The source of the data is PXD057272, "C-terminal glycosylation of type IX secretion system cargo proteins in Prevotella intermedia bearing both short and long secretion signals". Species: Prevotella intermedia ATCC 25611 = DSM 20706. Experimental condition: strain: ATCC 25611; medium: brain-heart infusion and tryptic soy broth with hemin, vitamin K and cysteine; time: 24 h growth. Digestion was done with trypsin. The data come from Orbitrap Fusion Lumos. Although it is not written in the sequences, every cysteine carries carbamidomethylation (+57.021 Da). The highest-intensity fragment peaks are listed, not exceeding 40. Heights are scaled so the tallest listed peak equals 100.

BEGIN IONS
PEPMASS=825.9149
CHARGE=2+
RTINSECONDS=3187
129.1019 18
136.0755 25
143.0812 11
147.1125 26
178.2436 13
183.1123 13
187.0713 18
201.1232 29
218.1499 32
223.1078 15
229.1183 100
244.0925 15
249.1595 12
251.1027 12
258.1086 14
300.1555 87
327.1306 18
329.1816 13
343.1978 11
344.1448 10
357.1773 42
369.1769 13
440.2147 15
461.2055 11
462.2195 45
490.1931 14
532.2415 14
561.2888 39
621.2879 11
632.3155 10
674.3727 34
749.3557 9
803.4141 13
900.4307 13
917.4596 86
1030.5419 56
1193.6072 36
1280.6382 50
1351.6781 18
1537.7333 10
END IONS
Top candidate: LDAASYINEIVDEAK
Assignment confidence: 0.99
Mods: none
Theoretical neutral mass: 1649.8148 Da
Precursor mass error: +0.3 ppm
Matched intensity: 87%
Source protein: Ribonuclease Y (rny, A0A2M8TSH2)
Residues: 161-175
Species: Prevotella intermedia
Observed mass: 1649.815 Da
Residues whose order the peaks leave open: D12-E13
Ion assignments:
* 129.1019 = y1-H2O+
* 136.0755 = Y immonium
* 143.0812 = int AA
* 147.1125 = y1+
* 187.0713 = int DA
* 201.1232 = a2+
* 218.1499 = y2+
* 223.1078 = int SY-CO
* 229.1183 = b2+
* 244.0925 = int NE
* 251.1027 = int SY
* 258.1086 = int DAA
* 300.1555 = b3+
* 329.1816 = y3-H2O+
* 344.1448 = int VDE
* 357.1773 = int INE
* 440.2147 = b5-H2O+
* 462.2195 = y4+
* 561.2888 = y5+
* 621.2879 = b6+
* 632.3155 = y11-NH3++
* 674.3727 = y6+
* 803.4141 = y7+
* 900.4307 = y8-NH3+
* 917.4596 = y8+
* 1030.5419 = y9+
* 1193.6072 = y10+
* 1280.6382 = y11+
* 1351.6781 = y12+
* 1537.7333 = y14+